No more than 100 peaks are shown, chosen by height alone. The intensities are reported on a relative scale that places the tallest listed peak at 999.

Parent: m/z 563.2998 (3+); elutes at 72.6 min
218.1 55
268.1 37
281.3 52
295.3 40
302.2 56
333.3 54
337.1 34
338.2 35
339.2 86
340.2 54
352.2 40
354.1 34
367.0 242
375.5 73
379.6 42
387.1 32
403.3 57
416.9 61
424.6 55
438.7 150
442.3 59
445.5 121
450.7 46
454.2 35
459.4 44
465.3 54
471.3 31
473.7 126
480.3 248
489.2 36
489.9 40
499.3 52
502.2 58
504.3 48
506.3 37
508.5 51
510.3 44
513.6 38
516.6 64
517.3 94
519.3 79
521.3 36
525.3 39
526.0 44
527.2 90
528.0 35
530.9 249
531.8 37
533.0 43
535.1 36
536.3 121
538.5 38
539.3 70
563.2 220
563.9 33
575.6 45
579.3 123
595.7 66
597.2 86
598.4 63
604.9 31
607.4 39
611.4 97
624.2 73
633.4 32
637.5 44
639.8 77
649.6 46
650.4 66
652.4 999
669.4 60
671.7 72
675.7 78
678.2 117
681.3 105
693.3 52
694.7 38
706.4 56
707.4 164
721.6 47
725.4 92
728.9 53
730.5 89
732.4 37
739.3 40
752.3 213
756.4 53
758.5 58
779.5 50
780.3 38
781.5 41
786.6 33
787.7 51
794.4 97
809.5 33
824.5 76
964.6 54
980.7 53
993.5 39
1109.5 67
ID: ALTVPELT(+27.99)QQVFDAK
Est. probability: 85%
Could also be: none of these (prob. 15%)
Elemental formula: C76H122N18O25
Theoretical neutral mass: 1686.8829 Da
Precursor mass error: -3.1 ppm
Bonds covered: 7 of 14
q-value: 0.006
Measured neutral mass: 1686.878 Da
Order taken from the database: A1-L2, T3-V4, P5-E6, L7-Q9, D13-K15
Fragment ions: y3 (333.3), y4 (480.3), y5 (579.3), b6 (611.4), y11^2 (652.4), y6 (707.4), y13^2 (752.3)

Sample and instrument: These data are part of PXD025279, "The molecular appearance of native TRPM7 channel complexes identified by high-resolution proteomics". The digest was prepared with trypsin. Instrument: LTQ Orbitrap Elite. Fragment masses are of low resolution, good to about 0.5 m/z.